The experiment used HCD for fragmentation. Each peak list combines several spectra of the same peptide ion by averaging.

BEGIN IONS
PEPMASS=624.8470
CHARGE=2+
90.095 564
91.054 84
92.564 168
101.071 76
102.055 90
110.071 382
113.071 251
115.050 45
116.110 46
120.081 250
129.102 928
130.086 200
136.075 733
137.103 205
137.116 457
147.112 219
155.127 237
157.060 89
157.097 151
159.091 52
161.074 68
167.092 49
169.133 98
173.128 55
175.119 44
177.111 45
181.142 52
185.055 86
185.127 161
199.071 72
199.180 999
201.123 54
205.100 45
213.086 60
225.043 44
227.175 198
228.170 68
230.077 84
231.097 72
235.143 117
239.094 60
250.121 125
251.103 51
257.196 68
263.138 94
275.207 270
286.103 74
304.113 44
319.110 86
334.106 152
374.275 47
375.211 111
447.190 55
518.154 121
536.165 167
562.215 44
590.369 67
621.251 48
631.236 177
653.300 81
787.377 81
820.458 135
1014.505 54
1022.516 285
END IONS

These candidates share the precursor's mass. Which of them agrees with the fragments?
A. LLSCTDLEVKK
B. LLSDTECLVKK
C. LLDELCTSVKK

Option B, LLSDTECLVKK. Number of matched b and y ions: 5 for A, 7 for B and 5 for C.

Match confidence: very high
Peak identities: 102.055 imm(E), 129.102 y1-H2O, 130.086 y1-NH3, 147.112 y1, 199.180 a2, 227.175 b2, 257.196 y2-H2O, 275.207 y2, 286.103 int(SDT-H2O), 304.113 int(SDT), 334.106 int(TEC), 374.275 y3, 447.190 int(TECL), 590.369 y5, 820.458 y7, 1022.516 y9